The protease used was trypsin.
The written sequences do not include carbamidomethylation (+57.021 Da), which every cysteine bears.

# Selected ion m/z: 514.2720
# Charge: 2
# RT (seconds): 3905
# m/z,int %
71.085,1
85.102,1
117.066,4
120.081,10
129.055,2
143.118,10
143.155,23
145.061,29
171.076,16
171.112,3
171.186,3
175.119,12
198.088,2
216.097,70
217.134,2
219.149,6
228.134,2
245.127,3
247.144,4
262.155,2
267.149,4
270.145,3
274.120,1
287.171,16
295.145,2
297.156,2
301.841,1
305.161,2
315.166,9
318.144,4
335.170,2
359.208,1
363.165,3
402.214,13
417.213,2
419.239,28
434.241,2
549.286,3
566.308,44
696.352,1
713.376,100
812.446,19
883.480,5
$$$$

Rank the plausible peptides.
1. SGAVFFPFR	very high, 99%

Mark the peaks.
y1: 175.119
y3: 419.239
y4: 566.308
y5: 713.376
y6: 812.446
y7: 883.480
b2: 145.061
b3: 216.097
b4: 315.166
y2-NH3: 305.161
y3-NH3: 402.214
y4-NH3: 549.286
y5-NH3: 696.352
b3-H2O: 198.088
b4-H2O: 297.156
a2: 117.066
a4: 287.171
internal AV-CO: 143.118
internal AV: 171.112
internal FP-CO: 217.134
internal VF-CO: 219.149
internal GAV: 228.134
internal FP: 245.127
internal VF: 247.144
internal FF-CO: 267.149
internal FF: 295.145
immonium F: 120.081

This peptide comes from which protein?
Xaa-Pro aminopeptidase (SMACR_07000, A0A8S8ZN88), residues 119 to 127.

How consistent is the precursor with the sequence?
Calculated m/z 514.2716 implies an error of +0.7 ppm.

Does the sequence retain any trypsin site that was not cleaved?
None.